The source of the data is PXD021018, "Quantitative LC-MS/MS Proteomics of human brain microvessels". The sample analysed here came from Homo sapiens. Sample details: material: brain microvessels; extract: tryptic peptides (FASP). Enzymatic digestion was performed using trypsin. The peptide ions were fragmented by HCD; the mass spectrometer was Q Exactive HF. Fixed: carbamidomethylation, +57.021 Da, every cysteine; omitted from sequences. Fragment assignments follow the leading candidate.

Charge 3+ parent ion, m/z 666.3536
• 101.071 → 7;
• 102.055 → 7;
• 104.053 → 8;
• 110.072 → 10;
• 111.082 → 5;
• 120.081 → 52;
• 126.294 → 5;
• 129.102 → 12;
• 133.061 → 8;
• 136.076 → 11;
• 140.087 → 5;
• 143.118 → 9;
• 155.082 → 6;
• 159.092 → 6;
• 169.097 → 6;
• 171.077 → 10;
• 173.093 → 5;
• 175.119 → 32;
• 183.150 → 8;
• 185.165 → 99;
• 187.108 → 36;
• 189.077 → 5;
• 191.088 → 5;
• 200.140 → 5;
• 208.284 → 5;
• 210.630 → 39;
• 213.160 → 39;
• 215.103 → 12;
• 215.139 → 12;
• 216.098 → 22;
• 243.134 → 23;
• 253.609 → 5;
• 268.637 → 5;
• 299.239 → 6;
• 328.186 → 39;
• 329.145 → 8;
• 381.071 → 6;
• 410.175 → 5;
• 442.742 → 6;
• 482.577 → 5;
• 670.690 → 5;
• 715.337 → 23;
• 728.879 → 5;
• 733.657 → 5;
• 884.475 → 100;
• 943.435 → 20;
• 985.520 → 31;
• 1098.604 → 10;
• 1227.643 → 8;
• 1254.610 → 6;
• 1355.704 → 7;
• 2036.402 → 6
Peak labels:
175.12: y1 +R
884.48: y7
442.74: y7^2
985.52: y8 +T
1098.60: y9 +L
1227.64: y10 +E
1355.70: y12 +GA
728.88: y13^2 +T
213.16: b2 +LV
328.19: b3 +D
185.17: a2
187.11: int VD-CO
215.10: int VD
215.14: int LT
216.10: int NT
243.13: int EL
329.15: int DVN
101.07: immonium Q
102.06: immonium E
110.07: immonium H
120.08: immonium F
Possible identities:
* LVDVNTGAELTPHQTFVR (prob. 99%)
Modifications: none
Elemental formula: C88H141N25O28
Calculated monoisotopic mass: 1996.0378 Da
Error: +0.6 ppm
Share of listed intensity explained: 69%
From protein: Dolichyl-diphosphooligosaccharide--protein glycosyltransferase subunit 2 (RPN2, P04844)
Protein's organism: Homo sapiens
Precursor neutral mass: 1996.039 Da
Cleavage: one end was not made by the enzyme